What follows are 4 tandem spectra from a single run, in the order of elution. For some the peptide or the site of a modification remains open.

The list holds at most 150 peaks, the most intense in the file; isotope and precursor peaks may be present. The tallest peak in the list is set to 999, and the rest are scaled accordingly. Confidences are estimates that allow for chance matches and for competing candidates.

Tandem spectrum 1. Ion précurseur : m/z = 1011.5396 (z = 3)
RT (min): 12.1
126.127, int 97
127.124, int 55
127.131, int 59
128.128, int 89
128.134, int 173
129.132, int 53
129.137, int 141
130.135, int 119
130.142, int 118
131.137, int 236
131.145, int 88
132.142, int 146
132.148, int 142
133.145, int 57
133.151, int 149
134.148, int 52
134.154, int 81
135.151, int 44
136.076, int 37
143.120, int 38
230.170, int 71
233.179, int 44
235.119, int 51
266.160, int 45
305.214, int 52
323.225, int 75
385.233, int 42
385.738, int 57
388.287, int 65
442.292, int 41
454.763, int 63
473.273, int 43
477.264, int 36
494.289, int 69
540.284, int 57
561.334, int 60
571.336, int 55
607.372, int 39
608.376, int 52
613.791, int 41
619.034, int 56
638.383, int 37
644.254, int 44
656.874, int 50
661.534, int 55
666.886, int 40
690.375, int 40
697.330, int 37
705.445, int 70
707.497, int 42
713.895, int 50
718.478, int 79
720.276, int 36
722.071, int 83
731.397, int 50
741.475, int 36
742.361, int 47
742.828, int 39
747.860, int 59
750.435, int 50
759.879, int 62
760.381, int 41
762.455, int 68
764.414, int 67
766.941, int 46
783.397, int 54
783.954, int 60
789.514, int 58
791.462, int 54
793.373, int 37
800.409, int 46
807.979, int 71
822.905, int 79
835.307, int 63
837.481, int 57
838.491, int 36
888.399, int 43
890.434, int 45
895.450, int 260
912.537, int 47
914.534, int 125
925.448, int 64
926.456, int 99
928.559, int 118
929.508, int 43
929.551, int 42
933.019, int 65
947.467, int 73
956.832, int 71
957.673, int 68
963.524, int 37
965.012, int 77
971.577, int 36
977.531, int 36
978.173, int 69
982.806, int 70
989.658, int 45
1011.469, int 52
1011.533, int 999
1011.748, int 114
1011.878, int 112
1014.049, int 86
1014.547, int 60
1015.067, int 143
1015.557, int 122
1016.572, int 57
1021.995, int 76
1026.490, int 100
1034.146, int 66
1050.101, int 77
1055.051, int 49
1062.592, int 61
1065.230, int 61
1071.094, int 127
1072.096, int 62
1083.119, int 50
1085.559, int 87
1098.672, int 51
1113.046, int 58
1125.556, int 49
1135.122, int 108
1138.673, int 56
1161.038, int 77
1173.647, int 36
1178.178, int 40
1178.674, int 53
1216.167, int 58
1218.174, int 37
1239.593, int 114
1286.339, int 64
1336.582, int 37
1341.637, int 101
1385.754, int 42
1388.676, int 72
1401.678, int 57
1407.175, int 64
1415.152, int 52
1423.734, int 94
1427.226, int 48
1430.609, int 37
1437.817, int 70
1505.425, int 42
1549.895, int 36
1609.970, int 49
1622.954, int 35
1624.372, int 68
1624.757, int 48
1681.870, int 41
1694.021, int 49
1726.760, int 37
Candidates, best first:
#1 (tmtpro)-AANLYASSPHSDFLDYVSAPIGK(tmtpro) picked at isotope +1 - less likely
What each peak is: y4 = 718.478; y5 = 789.514; y8 = 1138.673; b3 = 561.334; b5 = 837.481; b12^2 = 759.879; b15^2 = 947.467; b7-H2O = 977.531; b18-H2O^2 = 1113.046; imm(Y) = 136.076; cleaved tag = 305.214; tag reporter = 126.127; tag reporter = 127.124; tag reporter = 127.131; tag reporter = 128.128; tag reporter = 128.134; tag reporter = 129.132; tag reporter = 129.137; tag reporter = 130.135; tag reporter = 130.142; tag reporter = 131.137; tag reporter = 131.145; tag reporter = 132.142; tag reporter = 132.148; tag reporter = 133.145; tag reporter = 133.151; tag reporter = 134.148; tag reporter = 134.154; tag reporter = 135.151; b12^2 iso1 = 760.381; b5 iso1 = 838.491

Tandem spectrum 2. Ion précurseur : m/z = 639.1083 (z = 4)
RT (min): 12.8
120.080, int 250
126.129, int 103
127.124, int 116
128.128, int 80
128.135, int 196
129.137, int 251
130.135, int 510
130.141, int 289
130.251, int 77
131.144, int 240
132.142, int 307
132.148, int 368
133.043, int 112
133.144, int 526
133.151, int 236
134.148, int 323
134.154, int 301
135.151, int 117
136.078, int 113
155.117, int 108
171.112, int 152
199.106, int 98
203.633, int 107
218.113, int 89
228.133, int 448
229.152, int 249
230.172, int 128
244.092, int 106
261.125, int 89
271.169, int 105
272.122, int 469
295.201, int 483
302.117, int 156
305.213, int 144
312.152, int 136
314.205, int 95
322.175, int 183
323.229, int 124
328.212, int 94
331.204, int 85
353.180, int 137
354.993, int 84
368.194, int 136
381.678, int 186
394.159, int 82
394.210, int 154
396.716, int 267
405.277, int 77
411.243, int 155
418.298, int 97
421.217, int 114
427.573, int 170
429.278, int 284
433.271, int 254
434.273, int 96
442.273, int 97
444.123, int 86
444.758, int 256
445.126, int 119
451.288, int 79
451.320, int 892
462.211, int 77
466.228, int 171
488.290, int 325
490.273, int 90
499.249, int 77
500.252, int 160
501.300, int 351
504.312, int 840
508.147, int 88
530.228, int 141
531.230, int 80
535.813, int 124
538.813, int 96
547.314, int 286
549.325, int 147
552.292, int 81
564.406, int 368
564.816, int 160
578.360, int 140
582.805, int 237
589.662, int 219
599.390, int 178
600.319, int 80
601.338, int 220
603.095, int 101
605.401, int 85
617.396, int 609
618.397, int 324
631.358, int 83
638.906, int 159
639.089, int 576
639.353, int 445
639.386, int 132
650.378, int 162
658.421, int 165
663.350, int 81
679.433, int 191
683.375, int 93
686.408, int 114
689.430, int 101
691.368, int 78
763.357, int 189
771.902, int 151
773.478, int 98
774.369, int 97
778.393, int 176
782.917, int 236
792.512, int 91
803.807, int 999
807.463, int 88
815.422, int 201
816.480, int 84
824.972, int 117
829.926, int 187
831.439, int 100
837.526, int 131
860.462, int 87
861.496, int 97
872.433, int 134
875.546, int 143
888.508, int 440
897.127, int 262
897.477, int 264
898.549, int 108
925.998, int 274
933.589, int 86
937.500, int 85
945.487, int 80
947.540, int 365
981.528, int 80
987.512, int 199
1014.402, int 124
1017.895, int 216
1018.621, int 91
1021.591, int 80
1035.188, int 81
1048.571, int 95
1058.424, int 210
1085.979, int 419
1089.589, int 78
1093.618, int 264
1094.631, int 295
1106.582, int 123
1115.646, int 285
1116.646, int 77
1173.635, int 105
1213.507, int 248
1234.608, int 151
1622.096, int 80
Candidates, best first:
#1 (tmtpro)-QAIVGDINIAC(cam)P(ox)GMLDLK(tmtpro) picked at isotope +1 - more likely than not
#2 (tmtpro)-QAIVGDINIAC(cam)PGM(ox)LDLK(tmtpro) picked at isotope +1 - less likely
The fragments leave the site open.
What each peak is, taking the likeliest candidate: y1 = 451.320; y2 = 564.406; y3 = 679.433; y4 = 792.512; y7 = 1093.618; y7^2 = 547.314; b1 = 433.271; b2 = 504.312; b3 = 617.396; b5 = 773.478; b6 = 888.508; b8 = 1115.646; y7-NH3^2 = 538.813; b3-H2O = 599.390; a1 = 405.277; internal VGD = 272.122; internal P(ox)GM = 302.117; internal P(ox)GMLD = 530.228; imm(C(cam)) = 133.043; cleaved tag = 305.213; tag reporter = 126.129; tag reporter = 127.124; tag reporter = 128.128; tag reporter = 128.135; tag reporter = 129.137; tag reporter = 130.135; tag reporter = 130.141; tag reporter = 131.144; tag reporter = 132.142; tag reporter = 132.148; tag reporter = 133.144; tag reporter = 133.151; tag reporter = 134.148; tag reporter = 134.154; tag reporter = 135.151; b1 iso1 = 434.273; internal P(ox)GMLD iso1 = 531.230; b3 iso1 = 618.397; y7 iso1 = 1094.631; b8 iso1 = 1116.646

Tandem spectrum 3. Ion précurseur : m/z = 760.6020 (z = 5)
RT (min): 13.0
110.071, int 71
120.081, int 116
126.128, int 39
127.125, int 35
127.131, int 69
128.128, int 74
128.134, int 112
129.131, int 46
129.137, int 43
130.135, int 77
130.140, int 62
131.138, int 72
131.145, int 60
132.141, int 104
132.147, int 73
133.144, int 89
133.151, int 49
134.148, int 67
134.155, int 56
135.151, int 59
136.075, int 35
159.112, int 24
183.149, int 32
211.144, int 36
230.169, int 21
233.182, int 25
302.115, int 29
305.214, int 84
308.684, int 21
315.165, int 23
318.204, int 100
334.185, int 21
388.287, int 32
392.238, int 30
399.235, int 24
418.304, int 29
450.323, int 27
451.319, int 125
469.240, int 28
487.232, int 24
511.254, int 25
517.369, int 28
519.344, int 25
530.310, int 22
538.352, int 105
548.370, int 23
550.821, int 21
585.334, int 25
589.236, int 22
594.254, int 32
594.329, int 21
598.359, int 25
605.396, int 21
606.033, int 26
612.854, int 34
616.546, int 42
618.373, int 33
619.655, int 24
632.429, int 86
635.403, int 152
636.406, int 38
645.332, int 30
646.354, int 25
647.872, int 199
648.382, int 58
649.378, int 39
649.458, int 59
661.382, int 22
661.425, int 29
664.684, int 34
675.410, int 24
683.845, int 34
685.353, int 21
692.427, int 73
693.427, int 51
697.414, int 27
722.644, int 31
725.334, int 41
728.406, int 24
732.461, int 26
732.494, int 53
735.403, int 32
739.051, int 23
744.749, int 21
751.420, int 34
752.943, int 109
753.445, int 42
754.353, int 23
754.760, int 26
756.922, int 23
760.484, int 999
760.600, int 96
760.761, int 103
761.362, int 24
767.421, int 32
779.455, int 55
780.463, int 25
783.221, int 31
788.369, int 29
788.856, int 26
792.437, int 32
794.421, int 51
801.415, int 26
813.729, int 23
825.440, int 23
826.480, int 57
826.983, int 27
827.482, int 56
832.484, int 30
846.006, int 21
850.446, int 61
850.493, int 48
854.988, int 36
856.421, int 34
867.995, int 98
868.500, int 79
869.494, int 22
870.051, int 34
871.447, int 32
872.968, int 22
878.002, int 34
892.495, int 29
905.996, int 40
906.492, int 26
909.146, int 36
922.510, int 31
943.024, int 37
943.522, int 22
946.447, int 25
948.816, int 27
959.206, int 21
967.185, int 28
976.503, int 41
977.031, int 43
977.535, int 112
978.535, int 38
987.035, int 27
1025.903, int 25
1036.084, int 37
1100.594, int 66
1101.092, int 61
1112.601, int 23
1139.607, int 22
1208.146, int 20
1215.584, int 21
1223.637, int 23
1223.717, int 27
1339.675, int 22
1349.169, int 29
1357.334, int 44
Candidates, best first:
#1 (tmtpro)-LVSQTGPVHAPIFTMSVEVDGNSFEASGPSK(tmtpro) picked at isotope +2 - highly likely
What each peak is: y1 = 451.319; y2 = 538.352; y3 = 635.403; y3^2 = 318.204; y4 = 692.427; y5 = 779.455; y6 = 850.493; b1 = 418.304; b2 = 517.369; b4 = 732.461; b9 = 1223.717; b10^2 = 647.872; b12^2 = 752.943; b13^2 = 826.480; y3-NH3 = 618.373; y4-NH3 = 675.410; y6-H2O = 832.484; y11-H2O^2 = 683.845; b14-H2O^2 = 867.995; b16-H2O^2 = 977.031; b16-NH3^2 = 977.535; internal PI-CO = 183.149; internal PI = 211.144; internal VSQ = 315.165; internal PVH = 334.185; imm(H) = 110.071; imm(F) = 120.081; cleaved tag = 305.214; tag reporter = 126.128; tag reporter = 127.125; tag reporter = 127.131; tag reporter = 128.128; tag reporter = 128.134; tag reporter = 129.131; tag reporter = 129.137; tag reporter = 130.135; tag reporter = 130.140; tag reporter = 131.138; tag reporter = 131.145; tag reporter = 132.141; tag reporter = 132.147; tag reporter = 133.144; tag reporter = 133.151; tag reporter = 134.148; tag reporter = 134.155; tag reporter = 135.151; y3 iso1 = 636.406; y4 iso1 = 693.427; b12^2 iso1 = 753.445; y5 iso1 = 780.463; b13^2 iso1 = 826.983; b13^2 iso2 = 827.482; b14-H2O^2 iso1 = 868.500

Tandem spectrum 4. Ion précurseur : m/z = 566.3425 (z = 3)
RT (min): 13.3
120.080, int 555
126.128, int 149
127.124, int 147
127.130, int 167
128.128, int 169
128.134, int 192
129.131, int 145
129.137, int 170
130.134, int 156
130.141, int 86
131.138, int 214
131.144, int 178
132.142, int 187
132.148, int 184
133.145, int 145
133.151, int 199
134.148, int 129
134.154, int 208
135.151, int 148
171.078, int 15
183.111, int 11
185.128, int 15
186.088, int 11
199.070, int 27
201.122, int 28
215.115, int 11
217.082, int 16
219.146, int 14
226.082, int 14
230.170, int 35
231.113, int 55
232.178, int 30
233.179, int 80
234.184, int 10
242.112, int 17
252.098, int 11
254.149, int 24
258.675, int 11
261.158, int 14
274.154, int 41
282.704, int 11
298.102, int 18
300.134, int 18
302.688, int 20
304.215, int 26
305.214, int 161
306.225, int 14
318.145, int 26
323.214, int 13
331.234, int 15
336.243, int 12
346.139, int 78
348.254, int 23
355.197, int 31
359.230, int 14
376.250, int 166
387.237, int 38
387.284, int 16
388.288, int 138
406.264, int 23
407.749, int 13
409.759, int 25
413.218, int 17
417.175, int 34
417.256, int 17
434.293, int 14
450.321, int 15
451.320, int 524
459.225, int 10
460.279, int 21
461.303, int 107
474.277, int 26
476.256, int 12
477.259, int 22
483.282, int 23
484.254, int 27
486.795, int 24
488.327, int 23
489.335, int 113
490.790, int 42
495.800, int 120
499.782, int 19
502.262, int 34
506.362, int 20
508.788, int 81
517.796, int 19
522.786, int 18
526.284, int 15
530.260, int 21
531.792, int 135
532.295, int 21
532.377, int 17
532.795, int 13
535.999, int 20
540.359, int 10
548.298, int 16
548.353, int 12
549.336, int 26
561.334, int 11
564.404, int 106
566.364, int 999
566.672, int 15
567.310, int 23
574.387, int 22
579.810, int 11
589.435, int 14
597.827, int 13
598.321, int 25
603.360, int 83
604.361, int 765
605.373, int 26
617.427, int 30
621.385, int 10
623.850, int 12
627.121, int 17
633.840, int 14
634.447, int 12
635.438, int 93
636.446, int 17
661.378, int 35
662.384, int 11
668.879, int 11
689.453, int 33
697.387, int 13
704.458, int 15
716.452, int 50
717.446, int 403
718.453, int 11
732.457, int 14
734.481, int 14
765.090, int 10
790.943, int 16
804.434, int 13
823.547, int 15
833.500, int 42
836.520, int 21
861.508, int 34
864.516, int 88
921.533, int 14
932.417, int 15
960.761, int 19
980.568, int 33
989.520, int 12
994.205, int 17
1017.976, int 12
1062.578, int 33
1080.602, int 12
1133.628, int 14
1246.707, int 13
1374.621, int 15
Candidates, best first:
#1 (tmtpro)-AIDLFTD(-h2o)AIK(tmtpro) - about even
#2 (tmtpro)-AIDLFT(-h2o)DAIK(tmtpro) - less likely
The fragments leave the site open.
What each peak is, taking the likeliest candidate: y1 = 451.320; y2 = 564.404; y2^2 = 282.704; y3 = 635.438; y4 = 732.457; y5 = 833.500; y5^2 = 417.256; y6 = 980.568; y6^2 = 490.790; b1 = 376.250; b2 = 489.335; b3 = 604.361; b4 = 717.446; b5 = 864.516; b7 = 1062.578; b9 = 1246.707; y1-NH3 = 434.293; y3-H2O = 617.427; a1 = 348.254; a4 = 689.453; a5 = 836.520; internal TD(-h2o)-CO = 171.078; internal AI = 185.128; internal TD(-h2o) = 199.070; internal LF = 261.158; internal FTD(-h2o) = 346.139; internal FTD(-h2o)A = 417.175; internal LFTD(-h2o) = 459.225; imm(F) = 120.080; cleaved tag = 305.214; tag reporter = 126.128; tag reporter = 127.124; tag reporter = 127.130; tag reporter = 128.128; tag reporter = 128.134; tag reporter = 129.131; tag reporter = 129.137; tag reporter = 130.134; tag reporter = 130.141; tag reporter = 131.138; tag reporter = 131.144; tag reporter = 132.142; tag reporter = 132.148; tag reporter = 133.145; tag reporter = 133.151; tag reporter = 134.148; tag reporter = 134.154; tag reporter = 135.151; y3 iso1 = 636.446; b4 iso1 = 718.453

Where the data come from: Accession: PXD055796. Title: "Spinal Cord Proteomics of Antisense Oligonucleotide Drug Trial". Organism(s): Homo sapiens. Sample details: run type: fraction series; material: spinal cord tissue; extract: high-pH reversed-phase peptide fraction; fraction: 06. Digest: trypsin. Instrument: Orbitrap Astral; fragmentation: HCD.